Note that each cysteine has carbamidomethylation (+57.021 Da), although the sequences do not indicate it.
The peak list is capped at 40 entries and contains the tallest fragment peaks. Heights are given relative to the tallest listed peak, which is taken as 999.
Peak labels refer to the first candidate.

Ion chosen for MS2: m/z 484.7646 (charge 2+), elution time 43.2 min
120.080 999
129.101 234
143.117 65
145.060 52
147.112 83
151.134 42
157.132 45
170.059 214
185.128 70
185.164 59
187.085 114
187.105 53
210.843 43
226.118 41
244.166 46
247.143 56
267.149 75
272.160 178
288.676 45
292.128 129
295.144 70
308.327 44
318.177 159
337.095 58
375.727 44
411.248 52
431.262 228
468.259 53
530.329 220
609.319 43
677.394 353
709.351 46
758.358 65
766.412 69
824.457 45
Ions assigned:
* 147.112 = y(1) +K
* 318.177 = y(3) +GN
* 431.262 = y(4) +I
* 530.329 = y(5) +V
* 677.394 = y(6) +F
* 824.457 = y(7) +F
* 145.060 = b(2) +SG
* 292.128 = b(3) +F
* 129.101 = y(1)-18
* 247.143 = FV internal
* 267.149 = FF-28 internal
* 295.144 = FF internal
* 120.080 = imm. F
Peptide candidates:
1. SGFFVIGNK - 99%
PTMs: none; Molecular formula: C46H69N11O12; Theoretical neutral mass: 967.5127 Da; Cleavages seen: 6 of 8; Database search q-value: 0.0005; Species: Caenorhabditis elegans; Precursor neutral mass: 967.515 Da

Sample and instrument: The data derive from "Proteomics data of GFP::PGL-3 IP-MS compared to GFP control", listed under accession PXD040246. The sample was prepared from Caenorhabditis elegans. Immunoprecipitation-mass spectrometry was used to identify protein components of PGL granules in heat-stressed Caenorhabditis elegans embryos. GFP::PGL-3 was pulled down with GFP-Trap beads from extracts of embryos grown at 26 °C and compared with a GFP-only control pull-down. Sample conditions: material: embryos; treatment: heat stress (26 °C); extract: GFP-Trap immunoprecipitation. Digestion was done with trypsin. Instrument = Orbitrap Exploris 480; fragmentation = HCD.